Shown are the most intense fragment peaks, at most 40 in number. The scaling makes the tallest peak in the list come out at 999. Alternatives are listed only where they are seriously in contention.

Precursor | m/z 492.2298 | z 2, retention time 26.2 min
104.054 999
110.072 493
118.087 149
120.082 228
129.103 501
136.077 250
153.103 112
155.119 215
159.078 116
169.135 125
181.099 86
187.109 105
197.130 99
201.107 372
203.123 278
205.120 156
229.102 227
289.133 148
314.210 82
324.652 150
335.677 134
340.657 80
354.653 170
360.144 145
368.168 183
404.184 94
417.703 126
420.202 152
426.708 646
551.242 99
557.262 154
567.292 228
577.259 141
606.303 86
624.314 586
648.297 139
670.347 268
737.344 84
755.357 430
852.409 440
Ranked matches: {"MPMGPGHASV": "99%"}
Chemical formula: C41H66N12O12S2; Monoisotopic mass: 982.4365 Da; Cleavages seen: 7 of 9; Protein: Mastermind-like protein 1 (MAML1, Q92585); Protein positions: 719-728; Species: Homo sapiens; Observed mass: 982.445 Da; Order taken from the database: P5-H7
Ion assignments: {"y_1 +V": 118.087, "y_2 +S": 205.120, "y_6": 567.292, "y_7 +G": 624.314, "y_8 +M": 755.357, "y_9 +P": 852.409, "y_9²⁺": 426.708, "b_2 +MP": 229.102, "b_3 +M": 360.144, "b_7²⁺": 354.653, "y_2-H2O": 187.109, "y_7-H2O": 606.303, "y_8-H2O": 737.344, "y_9-H2O²⁺": 417.703, "a_2": 201.107, "int AS": 159.078, "int PMGPGH": 577.259, "imm M": 104.054, "imm H": 110.072}

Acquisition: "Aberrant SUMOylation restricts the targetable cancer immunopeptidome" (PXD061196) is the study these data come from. This sample is of Homo sapiens origin. The sample: strain: Karpas-1106P; material: cells (cell line); health: primary mediastinal large B-cell lymphoma; extract: HLA class-I bound peptides (W6/32 immunopurification). Was there a digestion step? No, the peptides were measured without protease treatment. The measurements used Q Exactive as the mass spectrometer and HCD for fragmentation.